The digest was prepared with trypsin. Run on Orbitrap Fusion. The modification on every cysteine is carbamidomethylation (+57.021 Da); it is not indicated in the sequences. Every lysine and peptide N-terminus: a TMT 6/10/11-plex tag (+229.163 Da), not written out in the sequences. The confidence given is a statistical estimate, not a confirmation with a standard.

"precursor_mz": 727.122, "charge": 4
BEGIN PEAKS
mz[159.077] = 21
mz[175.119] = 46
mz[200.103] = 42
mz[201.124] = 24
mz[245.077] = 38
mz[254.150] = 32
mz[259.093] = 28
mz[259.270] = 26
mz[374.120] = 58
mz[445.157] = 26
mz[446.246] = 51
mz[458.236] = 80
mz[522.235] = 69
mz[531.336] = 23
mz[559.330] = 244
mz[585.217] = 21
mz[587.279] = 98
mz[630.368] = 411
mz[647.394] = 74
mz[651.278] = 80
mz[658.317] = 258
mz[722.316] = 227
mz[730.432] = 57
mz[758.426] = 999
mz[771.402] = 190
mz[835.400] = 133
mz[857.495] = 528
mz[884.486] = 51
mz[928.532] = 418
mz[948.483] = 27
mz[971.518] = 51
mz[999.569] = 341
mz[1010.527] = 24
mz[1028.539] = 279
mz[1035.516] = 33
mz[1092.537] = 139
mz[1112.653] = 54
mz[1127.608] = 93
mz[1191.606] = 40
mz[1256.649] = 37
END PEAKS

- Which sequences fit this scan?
  ESIAQVAAISAADEEVGSLIAEAM[Oxidation]ER, 0.99

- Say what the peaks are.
  758.43 is b5 | 857.50 is b6 | 928.53 is b7 | 630.37 is b4 | 999.57 is b8 | 1028.54 is y10-CH4SO | 658.32 is y6-CH4SO | 559.33 is b3 | 722.32 is y6 | 771.40 is y7-CH4SO | 1092.54 is y10 | 835.40 is y7 | 587.28 is y5-CH4SO | 1127.61 is y11-CH4SO | 458.24 is y4-CH4SO | 651.28 is y5 | 522.24 is y4 | 374.12 is internal DEE | 730.43 is a5 | 1112.65 is b9 | 884.49 is y8-CH4SO | 446.25 is b2 | 971.52 is y9-CH4SO | 175.12 is y1 | 200.10 is internal AQ | 1191.61 is y11 | 245.08 is internal DE | 1256.65 is y12-CH4SO | 1035.52 is y9 | 259.09 is internal EE | 948.48 is y8 | 445.16 is internal ADEE | 201.12 is internal SI | 531.34 is a3 | 159.08 is internal SA